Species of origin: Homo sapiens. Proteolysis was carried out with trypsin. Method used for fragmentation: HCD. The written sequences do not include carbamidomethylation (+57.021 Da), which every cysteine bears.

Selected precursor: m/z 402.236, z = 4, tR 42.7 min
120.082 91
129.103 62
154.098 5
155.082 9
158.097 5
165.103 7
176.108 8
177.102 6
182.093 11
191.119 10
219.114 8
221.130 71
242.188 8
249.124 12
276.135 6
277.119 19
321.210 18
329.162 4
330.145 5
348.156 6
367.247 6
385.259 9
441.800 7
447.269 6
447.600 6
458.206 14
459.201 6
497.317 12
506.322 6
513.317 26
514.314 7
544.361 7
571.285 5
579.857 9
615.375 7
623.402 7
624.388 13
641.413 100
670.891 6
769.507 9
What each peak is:
y4 544.361
y5 +P 641.413
y5^2+ 321.210
y6 +K 769.507
y6^2+ 385.259
y7^2+ +L 441.800
y8^2+ +E 506.322
y9^2+ +F 579.857
y10^2+ +A 615.375
b2 +TF 249.124
y1-18 129.103
y5-17 624.388
y8-18^2+ 497.317
y11-17^2+ 670.891
a2 221.130
AF-28 internal 191.119
AF internal 219.114
LK internal 242.188
FQ internal 276.135
FE internal 277.119
AFE-18 internal 330.145
AFE internal 348.156
PLR internal 367.247
Imm-F 120.082
Peptide candidates:
- TFQAFELKPLRQK - 0.99
Bonds covered: 8 of 12 | Protein: Zinc finger C3H1 domain-containing protein (ZFC3H1, O60293) | Protein positions: 295-307 | Species: Homo sapiens | Residues whose order the peaks leave open: T1-F2, L10-K13